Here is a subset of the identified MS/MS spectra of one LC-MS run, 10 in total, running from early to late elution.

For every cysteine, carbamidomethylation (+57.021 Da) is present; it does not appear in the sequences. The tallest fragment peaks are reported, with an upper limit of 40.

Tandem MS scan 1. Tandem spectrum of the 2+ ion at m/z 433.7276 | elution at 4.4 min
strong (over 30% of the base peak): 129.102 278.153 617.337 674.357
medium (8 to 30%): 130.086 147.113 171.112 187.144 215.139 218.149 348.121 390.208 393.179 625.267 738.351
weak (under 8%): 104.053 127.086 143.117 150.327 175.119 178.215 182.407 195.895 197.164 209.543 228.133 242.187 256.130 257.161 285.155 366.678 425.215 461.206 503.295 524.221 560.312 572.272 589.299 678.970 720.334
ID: KLTMDMK, firm
Calculated mass: 865.4401 Da
Fragment assignments:
104.053  imm(M)
129.102  y1-H2O
130.086  y1-NH3
147.113  y1
242.187  b2
278.153  y2
348.121  internal-TMD
393.179  y3
425.215  prec-NH3 2+
461.206  internal-LTMD
524.221  y4
572.272  b5-NH3
589.299  b5
625.267  y5
720.334  b6
738.351  y6

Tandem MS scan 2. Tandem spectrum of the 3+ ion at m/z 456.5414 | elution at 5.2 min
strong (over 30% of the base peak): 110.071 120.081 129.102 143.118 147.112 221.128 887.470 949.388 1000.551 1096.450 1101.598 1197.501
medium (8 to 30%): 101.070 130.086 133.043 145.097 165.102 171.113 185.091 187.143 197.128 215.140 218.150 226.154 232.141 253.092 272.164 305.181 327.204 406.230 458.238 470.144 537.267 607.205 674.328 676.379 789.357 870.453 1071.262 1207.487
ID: VATFCDHMTSAK, firm
Calculated mass: 1366.6010 Da
Fragment assignments:
110.071  imm(H)
120.081  imm(F)
129.102  y1-H2O
130.086  y1-NH3
133.043  imm(C(cam))
143.118  a2
147.112  y1
171.113  b2
218.150  y2
253.092  internal-DH
272.164  b3
305.181  y3
406.230  y4
537.267  y5
674.328  y6
789.357  y7
949.388  y8
1096.450  y9
1197.501  y10

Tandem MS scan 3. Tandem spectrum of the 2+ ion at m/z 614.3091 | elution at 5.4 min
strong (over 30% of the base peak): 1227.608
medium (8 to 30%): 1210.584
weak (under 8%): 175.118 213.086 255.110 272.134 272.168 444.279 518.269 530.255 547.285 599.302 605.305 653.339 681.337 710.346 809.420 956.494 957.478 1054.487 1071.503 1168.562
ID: RDFVYPSSTR, firm
Calculated mass: 1226.6044 Da
Fragment assignments:
175.118  y1
255.110  b2-NH3
272.134  b2
518.269  b4
530.255  y5-NH3
547.285  y5
605.305  prec-H2O 2+
653.339  a5
681.337  b5
710.346  y6
809.420  y7
956.494  y8
1054.487  y9-NH3
1071.503  y9
1227.608  prec

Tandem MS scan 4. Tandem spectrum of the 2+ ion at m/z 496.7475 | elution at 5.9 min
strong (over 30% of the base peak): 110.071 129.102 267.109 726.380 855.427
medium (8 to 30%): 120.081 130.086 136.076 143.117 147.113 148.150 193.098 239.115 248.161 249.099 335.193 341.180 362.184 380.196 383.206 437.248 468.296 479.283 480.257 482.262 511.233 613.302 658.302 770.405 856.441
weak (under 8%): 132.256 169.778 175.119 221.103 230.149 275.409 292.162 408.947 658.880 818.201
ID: HELMFSTK, firm
Calculated mass: 991.4797 Da
Fragment assignments:
110.071  imm(H)
120.081  imm(F)
129.102  y1-H2O
130.086  y1-NH3
147.113  y1
230.149  y2-H2O
239.115  a2
248.161  y2
249.099  b2-H2O
267.109  b2
335.193  y3
362.184  b3-H2O
380.196  b3
482.262  y4
511.233  b4
613.302  y5
658.302  b5
726.380  y6
855.427  y7

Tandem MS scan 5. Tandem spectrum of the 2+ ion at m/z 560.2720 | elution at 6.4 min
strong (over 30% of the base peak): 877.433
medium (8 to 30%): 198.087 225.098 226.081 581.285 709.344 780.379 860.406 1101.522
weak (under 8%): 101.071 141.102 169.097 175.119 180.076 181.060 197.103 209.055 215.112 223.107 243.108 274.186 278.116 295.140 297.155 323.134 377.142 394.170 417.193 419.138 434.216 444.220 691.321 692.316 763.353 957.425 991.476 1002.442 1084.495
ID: QNPAQFCVR, firm
Calculated mass: 1118.5291 Da
Fragment assignments:
101.071  a1
141.102  internal-PA-CO
169.097  internal-PA
175.119  y1
215.112  a2
225.098  b2-H2O
226.081  b2-NH3
243.108  b2
274.186  y2
297.155  internal-PAQ
323.134  b3-NH3
394.170  b4-NH3
417.193  y3-NH3
434.216  y3
444.220  internal-PAQF
581.285  y4
692.316  y5-NH3
709.344  y5
763.353  y6-NH3
780.379  y6
860.406  y7-NH3
877.433  y7
991.476  y8

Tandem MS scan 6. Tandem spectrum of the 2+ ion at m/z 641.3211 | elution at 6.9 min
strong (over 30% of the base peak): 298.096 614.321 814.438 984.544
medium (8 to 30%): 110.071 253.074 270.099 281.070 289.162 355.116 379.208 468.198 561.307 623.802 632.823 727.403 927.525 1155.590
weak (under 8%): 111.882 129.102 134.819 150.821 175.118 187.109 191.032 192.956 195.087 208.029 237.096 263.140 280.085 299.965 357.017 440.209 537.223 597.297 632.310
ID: CHGLSLPVENR, firm
Calculated mass: 1280.6296 Da
Fragment assignments:
110.071  imm(H)
175.118  y1
195.087  internal-HG
270.099  a2
280.085  b2-H2O
289.162  y2
298.096  b2
355.116  b3
440.209  a4
468.198  b4
537.223  b5-H2O
561.307  y10 2+
597.297  y5-NH3
614.321  y5
632.310  prec-H2O 2+
727.403  y6
814.438  y7
927.525  y8
984.544  y9

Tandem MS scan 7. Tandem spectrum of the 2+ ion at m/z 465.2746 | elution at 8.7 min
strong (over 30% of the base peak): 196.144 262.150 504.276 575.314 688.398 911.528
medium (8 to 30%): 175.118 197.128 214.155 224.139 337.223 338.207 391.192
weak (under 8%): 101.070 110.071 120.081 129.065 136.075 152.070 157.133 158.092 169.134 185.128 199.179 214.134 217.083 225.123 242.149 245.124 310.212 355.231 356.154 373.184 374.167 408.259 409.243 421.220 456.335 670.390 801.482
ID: QLLALESR, firm
Calculated mass: 928.5342 Da
Fragment assignments:
101.070  a1
157.133  internal-LA-CO
158.092  y1-NH3
175.118  y1
185.128  internal-LA
214.155  a2
217.083  internal-ES
224.139  b2-H2O
225.123  b2-NH3
242.149  b2
245.124  y2-NH3
262.150  y2
337.223  b3-H2O
338.207  b3-NH3
355.231  b3
373.184  y3-H2O
374.167  y3-NH3
391.192  y3
408.259  b4-H2O
409.243  b4-NH3
504.276  y4
575.314  y5
670.390  y6-H2O
688.398  y6
801.482  y7

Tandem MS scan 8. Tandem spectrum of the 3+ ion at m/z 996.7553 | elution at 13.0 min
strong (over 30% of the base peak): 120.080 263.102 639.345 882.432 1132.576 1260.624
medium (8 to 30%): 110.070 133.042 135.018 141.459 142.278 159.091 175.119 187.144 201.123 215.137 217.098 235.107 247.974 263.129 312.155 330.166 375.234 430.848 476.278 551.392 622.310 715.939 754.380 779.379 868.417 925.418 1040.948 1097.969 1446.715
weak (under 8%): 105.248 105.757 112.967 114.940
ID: FDLTGTCNDDDCQWQHIQDYTLSR, good
Calculated mass: 2987.2450 Da
Fragment assignments:
110.070  imm(H)
120.080  imm(F)
133.042  imm(C(cam))
159.091  imm(W)
175.119  y1
187.144  internal-LT-CO
201.123  internal-LS
215.137  internal-LT
235.107  a2
263.102  b2
312.155  internal-DLT-H2O
330.166  internal-DLT
375.234  y3
476.278  y4
639.345  y5
754.380  y6
779.379  y12-NH3 2+
882.432  y7
925.418  y14 2+
1132.576  y9
1260.624  y10
1446.715  y11

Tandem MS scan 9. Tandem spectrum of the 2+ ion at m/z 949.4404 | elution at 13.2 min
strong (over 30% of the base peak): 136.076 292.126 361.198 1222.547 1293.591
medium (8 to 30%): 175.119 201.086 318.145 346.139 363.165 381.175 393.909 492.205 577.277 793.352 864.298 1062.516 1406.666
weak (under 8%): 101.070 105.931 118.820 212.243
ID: EAYQIACLGVTDTDWR, firm
Calculated mass: 1896.8676 Da
Fragment assignments:
101.070  imm(Q)
136.076  imm(Y)
175.119  y1
201.086  b2
292.126  internal-YQ
346.139  b3-H2O
361.198  y2
363.165  internal-AYQ
492.205  b4
577.277  y4
793.352  y6
1062.516  y9
1222.547  y10
1293.591  y11
1406.666  y12

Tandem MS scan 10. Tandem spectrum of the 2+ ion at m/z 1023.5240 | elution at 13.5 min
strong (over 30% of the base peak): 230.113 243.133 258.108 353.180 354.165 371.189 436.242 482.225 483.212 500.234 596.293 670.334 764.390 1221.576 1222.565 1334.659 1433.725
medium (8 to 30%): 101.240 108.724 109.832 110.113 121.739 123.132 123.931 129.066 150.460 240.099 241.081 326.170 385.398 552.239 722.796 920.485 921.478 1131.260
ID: QELEIVIGDEHISFTTSK, firm
Calculated mass: 2045.0317 Da
Fragment assignments:
230.113  a2
240.099  b2-H2O
241.081  b2-NH3
243.133  internal-EL
258.108  b2
353.180  b3-H2O
354.165  b3-NH3
371.189  b3
436.242  y4
482.225  b4-H2O
483.212  b4-NH3
500.234  b4
596.293  b5-NH3
670.334  y6
920.485  y8
1221.576  y11
1334.659  y12
1433.725  y13

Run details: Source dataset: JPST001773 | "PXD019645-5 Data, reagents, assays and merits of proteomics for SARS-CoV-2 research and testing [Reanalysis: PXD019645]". Digestion: trypsin. The mass spectrometer was Orbitrap Fusion Lumos.